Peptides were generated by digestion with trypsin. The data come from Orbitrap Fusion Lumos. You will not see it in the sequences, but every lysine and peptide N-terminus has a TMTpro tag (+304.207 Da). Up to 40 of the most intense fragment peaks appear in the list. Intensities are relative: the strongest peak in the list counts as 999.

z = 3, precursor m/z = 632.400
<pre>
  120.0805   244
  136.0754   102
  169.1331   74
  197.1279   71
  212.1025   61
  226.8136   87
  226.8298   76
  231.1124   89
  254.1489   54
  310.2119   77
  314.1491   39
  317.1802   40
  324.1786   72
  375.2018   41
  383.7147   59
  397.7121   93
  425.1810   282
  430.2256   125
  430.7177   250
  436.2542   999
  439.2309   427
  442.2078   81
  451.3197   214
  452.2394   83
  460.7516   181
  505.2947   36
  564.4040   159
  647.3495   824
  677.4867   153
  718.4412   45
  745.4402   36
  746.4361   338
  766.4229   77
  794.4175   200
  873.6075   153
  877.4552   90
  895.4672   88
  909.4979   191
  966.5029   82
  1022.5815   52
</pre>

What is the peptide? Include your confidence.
{"AEQIYIPVLIK": "99%"}

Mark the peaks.
451.3197 y1
564.4040 y2
677.4867 y3
873.6075 y5
505.2947 b2
746.4361 b4
909.4979 b5
1022.5815 b6
718.4412 a4
310.2119 int. IPV
136.0754 imm. Y

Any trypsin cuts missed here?
Missed cleavages: none.

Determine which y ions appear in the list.
y1, y2, y3 and y5.